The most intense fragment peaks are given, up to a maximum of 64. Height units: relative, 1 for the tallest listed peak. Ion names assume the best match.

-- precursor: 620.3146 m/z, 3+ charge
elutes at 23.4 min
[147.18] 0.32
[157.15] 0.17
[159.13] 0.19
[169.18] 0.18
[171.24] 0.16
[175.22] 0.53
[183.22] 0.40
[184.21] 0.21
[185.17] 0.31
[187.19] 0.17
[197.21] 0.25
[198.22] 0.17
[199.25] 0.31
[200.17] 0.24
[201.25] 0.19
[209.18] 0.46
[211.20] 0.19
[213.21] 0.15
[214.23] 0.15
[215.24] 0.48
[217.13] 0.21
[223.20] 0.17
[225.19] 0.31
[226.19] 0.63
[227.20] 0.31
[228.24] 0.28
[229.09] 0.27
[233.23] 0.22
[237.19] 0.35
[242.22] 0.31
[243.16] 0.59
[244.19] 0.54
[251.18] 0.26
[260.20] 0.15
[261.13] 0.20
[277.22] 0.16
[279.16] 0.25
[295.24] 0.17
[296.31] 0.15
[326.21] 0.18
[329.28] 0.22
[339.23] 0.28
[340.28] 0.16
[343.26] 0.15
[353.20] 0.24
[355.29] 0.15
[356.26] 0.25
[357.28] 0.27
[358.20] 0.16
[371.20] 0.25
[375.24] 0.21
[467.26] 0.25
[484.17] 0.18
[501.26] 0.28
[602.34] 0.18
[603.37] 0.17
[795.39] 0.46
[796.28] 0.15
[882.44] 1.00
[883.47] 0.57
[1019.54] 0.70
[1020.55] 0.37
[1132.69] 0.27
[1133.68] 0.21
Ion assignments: y1 (175.22), y3 (467.26), y6 (795.39), y7 (882.44), y8 (1019.54), y9 (1132.69), b3 (357.28), y1-H2O (157.15), b2-H2O (226.19), b3-H2O (339.23), a3 (329.28), y6 iso1 (796.28), y7 iso1 (883.47), y8 iso1 (1020.55), y9 iso1 (1133.68)
Ranking:
1. DKLELQLHSAQEYER, probability 99%
Modifications: none; Elemental formula: C80H127N23O28; Calculated monoisotopic mass: 1857.9221 Da; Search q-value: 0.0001; Protein: Myosin heavy chain, non-muscle isoform X1 (412092, A0A7M7GY82); Protein positions: 879-893; Precursor neutral mass: 1857.922 Da

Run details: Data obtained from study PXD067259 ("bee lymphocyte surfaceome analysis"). The sample originates from Apis mellifera. The study maps the cell surface proteome (surfaceome) of honey bee hemocytes to catalogue proteins that mediate immune cell interactions. Hemocytes were shaved with trypsin to release surface peptides, which were analysed by shotgun proteomics alongside transcriptomics. Experimental condition: material: hemocytes; extract: cell-surface tryptic shaving peptides. Enzyme: trypsin. Spectra were recorded on Orbitrap Exploris 240 using HCD fragmentation. Fragments were measured at unit resolution, so match them within 0.5 m/z.